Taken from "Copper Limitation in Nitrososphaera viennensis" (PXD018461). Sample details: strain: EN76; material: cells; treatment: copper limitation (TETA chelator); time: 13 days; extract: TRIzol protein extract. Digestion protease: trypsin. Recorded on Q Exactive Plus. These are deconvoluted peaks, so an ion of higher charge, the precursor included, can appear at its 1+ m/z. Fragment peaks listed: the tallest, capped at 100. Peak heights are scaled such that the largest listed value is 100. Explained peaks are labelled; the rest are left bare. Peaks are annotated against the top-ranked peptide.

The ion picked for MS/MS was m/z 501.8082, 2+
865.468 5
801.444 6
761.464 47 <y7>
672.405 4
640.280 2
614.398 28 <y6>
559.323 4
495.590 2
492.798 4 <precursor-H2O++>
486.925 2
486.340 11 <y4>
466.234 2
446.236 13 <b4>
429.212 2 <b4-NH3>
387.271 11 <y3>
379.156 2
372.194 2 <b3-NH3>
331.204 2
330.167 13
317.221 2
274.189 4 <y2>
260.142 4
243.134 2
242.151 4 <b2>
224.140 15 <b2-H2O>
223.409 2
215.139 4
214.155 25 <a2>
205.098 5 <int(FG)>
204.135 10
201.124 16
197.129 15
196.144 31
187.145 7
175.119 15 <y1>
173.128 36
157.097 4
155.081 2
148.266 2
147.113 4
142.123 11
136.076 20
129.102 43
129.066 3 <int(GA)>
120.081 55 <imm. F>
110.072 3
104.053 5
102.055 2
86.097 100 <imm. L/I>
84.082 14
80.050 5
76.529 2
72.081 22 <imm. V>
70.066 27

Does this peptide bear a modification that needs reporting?
No, nothing to report.

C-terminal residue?
R, that is, arginine.

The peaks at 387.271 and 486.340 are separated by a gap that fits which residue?
Gap 99.069: valine (V), residue mass 99.068.

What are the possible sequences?
QIFGAVIVR (almost certain, 99%)

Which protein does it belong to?
Large ribosomal subunit protein uL14 (rpl14p, A0A060HD91), residues 81 to 89.

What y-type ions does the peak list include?
y1, y2, y3, y4, y6 and y7.